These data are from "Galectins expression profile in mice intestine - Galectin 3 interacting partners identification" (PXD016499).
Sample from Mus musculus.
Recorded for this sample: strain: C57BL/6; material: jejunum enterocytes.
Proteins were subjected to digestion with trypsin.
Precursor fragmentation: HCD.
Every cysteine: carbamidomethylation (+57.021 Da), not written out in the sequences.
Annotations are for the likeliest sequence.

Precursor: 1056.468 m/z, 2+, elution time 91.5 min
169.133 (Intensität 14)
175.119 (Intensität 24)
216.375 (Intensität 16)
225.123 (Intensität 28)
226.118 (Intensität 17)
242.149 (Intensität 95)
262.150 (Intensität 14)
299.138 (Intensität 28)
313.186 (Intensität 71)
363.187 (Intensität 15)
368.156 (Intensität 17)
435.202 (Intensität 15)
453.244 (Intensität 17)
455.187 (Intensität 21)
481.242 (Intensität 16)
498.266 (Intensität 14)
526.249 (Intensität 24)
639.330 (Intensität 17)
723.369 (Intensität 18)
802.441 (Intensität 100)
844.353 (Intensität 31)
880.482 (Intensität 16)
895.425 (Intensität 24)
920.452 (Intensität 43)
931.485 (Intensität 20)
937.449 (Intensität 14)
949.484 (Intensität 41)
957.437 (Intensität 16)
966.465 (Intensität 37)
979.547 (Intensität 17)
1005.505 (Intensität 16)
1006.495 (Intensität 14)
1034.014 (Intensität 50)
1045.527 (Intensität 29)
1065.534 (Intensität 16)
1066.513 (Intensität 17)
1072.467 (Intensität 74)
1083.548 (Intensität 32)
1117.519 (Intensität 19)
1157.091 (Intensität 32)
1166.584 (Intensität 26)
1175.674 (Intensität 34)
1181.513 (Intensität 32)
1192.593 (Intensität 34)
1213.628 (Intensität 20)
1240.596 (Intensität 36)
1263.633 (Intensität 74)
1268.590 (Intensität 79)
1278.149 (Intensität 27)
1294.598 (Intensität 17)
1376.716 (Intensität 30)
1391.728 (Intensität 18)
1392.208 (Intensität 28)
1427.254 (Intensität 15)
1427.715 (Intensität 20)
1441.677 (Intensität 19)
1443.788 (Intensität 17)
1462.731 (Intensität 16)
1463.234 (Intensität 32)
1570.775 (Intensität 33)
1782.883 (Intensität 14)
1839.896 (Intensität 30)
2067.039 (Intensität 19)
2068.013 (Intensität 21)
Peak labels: 1181.513 (y9) | 299.138 (a2) | 1117.519 (y9-CH4SO) | 1441.677 (y11) | 1294.598 (y10) | 435.202 (y3) | 937.449 (y7)
Possible peptides: {"YYGGTEFIDELEM[+15.9949]LCQK": "90%"}
PTMs: oxidation on M13
Formula: C93H138N20O32S2
Theoretical neutral mass: 2110.9227 Da
Intensity explained: 8%
Cleavages seen: 5 of 16
Organism: Mus musculus
Another precursor seems to contribute: IQAAGGIELFVGGIGPDGHIAFNEPGSSLVSR (3+, m/z 1055.89): 175.119 (y1) | 242.149 (b2) | 262.150 (y2) | 313.186 (b3) | 498.266 (b6) | 802.441 (y8) | 931.485 (y9) | 1045.527 (y10) | 1192.593 (y11) | 1263.633 (y12) | 1376.716 (y13) | 1782.883 (y17) | 1839.896 (y18)